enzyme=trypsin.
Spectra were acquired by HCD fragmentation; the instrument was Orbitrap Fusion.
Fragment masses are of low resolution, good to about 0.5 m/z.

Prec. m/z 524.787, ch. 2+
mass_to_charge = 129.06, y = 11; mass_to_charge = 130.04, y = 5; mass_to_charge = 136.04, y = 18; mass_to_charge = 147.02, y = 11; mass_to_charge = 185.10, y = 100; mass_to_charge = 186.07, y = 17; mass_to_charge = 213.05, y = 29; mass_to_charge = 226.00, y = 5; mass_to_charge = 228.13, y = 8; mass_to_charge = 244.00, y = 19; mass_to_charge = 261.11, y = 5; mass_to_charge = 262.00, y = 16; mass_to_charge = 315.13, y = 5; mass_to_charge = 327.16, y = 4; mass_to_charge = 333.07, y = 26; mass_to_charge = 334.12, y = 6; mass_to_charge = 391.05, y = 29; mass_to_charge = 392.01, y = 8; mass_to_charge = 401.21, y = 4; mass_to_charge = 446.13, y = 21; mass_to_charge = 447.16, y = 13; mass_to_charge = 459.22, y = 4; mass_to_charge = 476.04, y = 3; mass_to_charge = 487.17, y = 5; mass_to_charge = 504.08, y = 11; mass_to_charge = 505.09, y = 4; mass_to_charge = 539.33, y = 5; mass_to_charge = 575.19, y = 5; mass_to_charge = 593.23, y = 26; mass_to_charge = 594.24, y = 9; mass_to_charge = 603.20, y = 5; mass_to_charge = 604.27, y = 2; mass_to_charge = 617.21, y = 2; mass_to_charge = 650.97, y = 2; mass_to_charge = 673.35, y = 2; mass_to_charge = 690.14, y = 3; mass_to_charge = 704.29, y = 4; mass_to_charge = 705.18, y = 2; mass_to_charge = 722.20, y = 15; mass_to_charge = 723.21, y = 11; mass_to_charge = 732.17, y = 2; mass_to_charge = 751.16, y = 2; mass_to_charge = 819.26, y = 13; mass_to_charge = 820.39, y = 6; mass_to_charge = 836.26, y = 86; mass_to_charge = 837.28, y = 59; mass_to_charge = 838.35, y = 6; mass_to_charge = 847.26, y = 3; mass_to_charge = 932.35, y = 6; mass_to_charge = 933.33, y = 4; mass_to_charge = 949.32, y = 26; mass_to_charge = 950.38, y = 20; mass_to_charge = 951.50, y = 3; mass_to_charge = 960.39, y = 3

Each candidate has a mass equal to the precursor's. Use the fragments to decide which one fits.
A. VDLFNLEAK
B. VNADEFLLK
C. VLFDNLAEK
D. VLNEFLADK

D, peptide VLNEFLADK.

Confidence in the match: 99%
Matched peaks: 185.10 a2, 836.26 y7, 837.28 y7 isotope, 213.05 b2, 949.32 y8, 333.07 y3, 593.23 y5, 446.13 y4, 950.38 y8 isotope, 244.00 y2-H2O, 262.00 y2, 722.20 y6, 819.26 y7-NH3, 129.06 y1-H2O, 147.02 y1, 594.24 y5 isotope, 820.39 y7-NH3 isotope, 932.35 y8-NH3, 603.20 b5, 315.13 y3-H2O, 327.16 b3, 704.29 y6-H2O, 933.33 y8-NH3 isotope, 604.27 b5 isotope